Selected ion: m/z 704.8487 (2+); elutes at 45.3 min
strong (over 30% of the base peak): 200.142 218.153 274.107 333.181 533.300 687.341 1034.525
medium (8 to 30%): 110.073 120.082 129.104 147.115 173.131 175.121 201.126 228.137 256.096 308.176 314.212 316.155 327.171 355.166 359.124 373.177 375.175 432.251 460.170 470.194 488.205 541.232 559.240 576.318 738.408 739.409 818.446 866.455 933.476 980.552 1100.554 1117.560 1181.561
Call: NLM(ox)TDLENSSLR
Assignment confidence: 0.99
Calculated monoisotopic mass: 1407.6664 Da
Mass error: +11.7 ppm
Bond coverage: 6 of 11
Protein: Biotin carboxyl carrier protein of acetyl-CoA carboxylase (accB, A0A9Q3SWC7)
Position in protein: 10-21
Residues whose order the peaks leave open: N1-L2, L6-E7, N8-L11
Fragment ions: 200.14 -> a(2), 1034.53 -> y(9), 933.48 -> y(8), 228.14 -> b(2), 818.45 -> y(7), 1181.56 -> y(10), 576.32 -> y(5), 375.18 -> b(3), 1117.56 -> y(10)-CH4SO, 175.12 -> y(1)

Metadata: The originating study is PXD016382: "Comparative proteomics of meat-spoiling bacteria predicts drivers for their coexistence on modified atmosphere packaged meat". Recorded for this sample: material: bacterial cells; medium: meat simulation medium; time: exponential growth phase. Protein cleavage by trypsin. Instrument and fragmentation method: Q Exactive HF-X, HCD.